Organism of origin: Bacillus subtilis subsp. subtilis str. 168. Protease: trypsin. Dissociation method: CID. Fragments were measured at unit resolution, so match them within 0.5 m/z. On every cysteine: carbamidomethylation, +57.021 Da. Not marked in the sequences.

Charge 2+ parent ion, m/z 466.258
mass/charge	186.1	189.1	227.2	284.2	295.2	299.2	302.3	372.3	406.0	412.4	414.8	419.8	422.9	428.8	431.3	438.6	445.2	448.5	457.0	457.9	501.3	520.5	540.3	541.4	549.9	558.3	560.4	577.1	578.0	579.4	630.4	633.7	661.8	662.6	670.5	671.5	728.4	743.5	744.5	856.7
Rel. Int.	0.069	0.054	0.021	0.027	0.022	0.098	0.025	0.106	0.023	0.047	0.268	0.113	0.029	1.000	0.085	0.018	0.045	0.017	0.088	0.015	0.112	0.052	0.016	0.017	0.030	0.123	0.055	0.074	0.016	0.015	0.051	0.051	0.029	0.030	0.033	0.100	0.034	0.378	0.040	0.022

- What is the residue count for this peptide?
  9 amino acid residues.

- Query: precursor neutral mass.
  The m/z less the proton mass (1.00728), all multiplied by 2, is 930.501 Da.

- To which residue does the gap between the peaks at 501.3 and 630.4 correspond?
  The peaks are 129.1 apart, matching glutamate (E) with residue mass 129.0.

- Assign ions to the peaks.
    189.1 y2 +LG
  302.3 y3 +L
  431.3 y4 +E
  560.4 y5 +E
  186.1 b2 +GK
  372.3 b4 +SV
  501.3 b5 +E
  630.4 b6 +E
  743.5 b7 +L
  284.2 y3-18
  728.4 y7-18
  419.8 b8-18(2+)
  428.8 b8(2+) or y8-18(2+)
  457.0 precursor-18(2+)
  744.5 b7+i

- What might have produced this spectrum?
  GKSVEELLG - 99%

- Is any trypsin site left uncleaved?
  1 left uncut: after K2.